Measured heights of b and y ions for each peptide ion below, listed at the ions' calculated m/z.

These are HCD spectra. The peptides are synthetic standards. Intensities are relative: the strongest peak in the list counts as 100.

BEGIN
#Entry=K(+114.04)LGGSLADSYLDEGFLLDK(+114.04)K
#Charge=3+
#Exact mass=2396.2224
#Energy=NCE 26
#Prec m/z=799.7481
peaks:
147.113 : 13 = y1
356.229 : 29 = b2
365.727 : 2 = y5++
389.251 : 65 = y2
413.251 : 5 = b3
428.730 : 10 = b8++
439.261 : 4 = y6++
467.771 : 5 = y7++
470.272 : 3 = b4
472.246 : 16 = b9++
504.278 : 62 = y3
532.293 : 6 = y8++
553.777 : 13 = b10++
557.304 : 6 = b5
589.806 : 10 = y9++
610.320 : 9 = b11++
617.362 : 71 = y4
646.348 : 15 = y10++
667.833 : 17 = b12++
670.388 : 20 = b6
727.880 : 4 = y11++
730.446 : 73 = y5
732.354 : 9 = b13++
741.425 : 23 = b7
760.865 : 21 = b14++
771.396 : 6 = y12++
828.909 : 4 = y13++
834.399 : 14 = b15++
856.452 : 22 = b8
864.428 : 8 = y14++
877.514 : 39 = y6
890.941 : 5 = b16++
934.536 : 93 = y7
943.484 : 48 = b9
964.486 : 5 = y16++
992.997 : 3 = y17++
1004.997 : 3 = b18++
1021.507 : 38 = y18++
1063.578 : 39 = y8
1078.050 : 5 = y19++
1106.548 : 64 = b10
1126.066 : 3 = b19++
1178.605 : 100 = y9
1219.632 : 18 = b11
1291.689 : 37 = y10
1334.659 : 10 = b12
1454.753 : 6 = y11
1463.701 : 4 = b13
1520.723 : 10 = b14
1656.812 : 4 = y13
END

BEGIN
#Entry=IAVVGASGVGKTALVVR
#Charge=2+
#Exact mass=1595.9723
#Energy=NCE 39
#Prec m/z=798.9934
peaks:
175.119 : 24 = y1
185.128 : 100 = b2
274.187 : 6 = y2
284.197 : 40 = b3
373.256 : 5 = y3
383.265 : 2 = b4
422.274 : 2 = y8++
440.287 : 2 = b5
486.340 : 5 = y4
500.319 : 4 = y10++
543.835 : 10 = y11++
557.377 : 9 = y5
579.354 : 2 = y12++
607.864 : 15 = y13++
655.377 : 2 = b8
657.399 : 12 = y14++
658.425 : 23 = y6
706.933 : 2 = y15++
786.520 : 9 = y7
843.541 : 50 = y8
942.609 : 13 = y9
999.631 : 32 = y10
1040.610 : 4 = b12
1086.663 : 46 = y11
1157.700 : 19 = y12
1214.722 : 92 = y13
1313.790 : 36 = y14
1412.858 : 6 = y15
1483.896 : 2 = y16
END

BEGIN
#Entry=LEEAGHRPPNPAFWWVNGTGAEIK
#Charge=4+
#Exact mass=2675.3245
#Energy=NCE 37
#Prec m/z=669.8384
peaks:
147.113 : 35 = y1
243.134 : 33 = b2
260.197 : 22 = y2
372.177 : 11 = b3
389.239 : 7 = y3
460.277 : 4 = y4
500.235 : 4 = b5
517.298 : 22 = y5
551.275 : 37 = b10++
599.802 : 17 = b11++
618.346 : 13 = y6
635.320 : 100 = b12++
637.294 : 11 = b6
675.367 : 37 = y7
708.855 : 96 = b13++
788.401 : 24 = y14++
789.410 : 65 = y8
793.395 : 24 = b7
801.894 : 30 = b14++
888.479 : 17 = y9
894.934 : 17 = b15++
987.501 : 4 = b9
1101.544 : 15 = b10
1260.637 : 2 = y11
1269.633 : 7 = b12
1416.702 : 15 = b13
1602.781 : 4 = b14
END